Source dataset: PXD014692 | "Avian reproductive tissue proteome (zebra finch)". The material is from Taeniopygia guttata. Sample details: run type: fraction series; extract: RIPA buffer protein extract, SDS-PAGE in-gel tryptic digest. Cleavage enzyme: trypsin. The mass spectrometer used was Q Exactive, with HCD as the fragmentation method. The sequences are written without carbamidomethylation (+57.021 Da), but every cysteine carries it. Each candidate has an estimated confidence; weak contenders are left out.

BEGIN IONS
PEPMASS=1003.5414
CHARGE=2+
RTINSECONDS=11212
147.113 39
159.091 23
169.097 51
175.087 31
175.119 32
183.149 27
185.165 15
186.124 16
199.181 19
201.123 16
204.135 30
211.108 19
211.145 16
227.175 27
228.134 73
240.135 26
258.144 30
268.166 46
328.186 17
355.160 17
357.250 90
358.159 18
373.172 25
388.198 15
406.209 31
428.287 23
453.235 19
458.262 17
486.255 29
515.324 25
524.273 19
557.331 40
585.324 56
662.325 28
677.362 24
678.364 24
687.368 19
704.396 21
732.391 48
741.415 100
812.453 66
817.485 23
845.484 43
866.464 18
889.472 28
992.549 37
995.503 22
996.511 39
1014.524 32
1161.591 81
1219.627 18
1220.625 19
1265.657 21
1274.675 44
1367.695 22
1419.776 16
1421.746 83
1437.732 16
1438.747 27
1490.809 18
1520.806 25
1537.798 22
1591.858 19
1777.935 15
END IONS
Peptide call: KEDLVFIFW(ox)APESAPLK
Confidence in the match: 90%
Alternative assignments: none
Modified residues: oxidation on W9 | Chemical formula: C97H144N20O26 | Monoisotopic mass: 2005.0561 Da | Mass error: +6.1 ppm | Explained intensity: 63% | Bond coverage: 13 of 16 | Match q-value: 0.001 | Source protein: Cofilin 2 (CFL2, H0ZNW4)
Fragment annotation:
ion	m/z
y1	147.113
imm(W)	159.091
internal-AP	169.097
internal-PL-CO	183.149
internal-PL	211.145
b2-H2O	240.135
b2	258.144
internal-DLV	328.186
b3-H2O	355.160
y3	357.250
internal-EDL	358.159
b3	373.172
y4	428.287
a4	458.262
b4	486.255
y5	515.324
a5	557.331
b5	585.324
a6	704.396
b6	732.391
y7	741.415
y8	812.453
a7	817.485
b7	845.484
y15-NH3++	866.464
b8	992.549
y9-H2O	996.511
y9	1014.524
y10	1161.591
b10	1265.657
y11	1274.675
y12	1421.746
y13	1520.806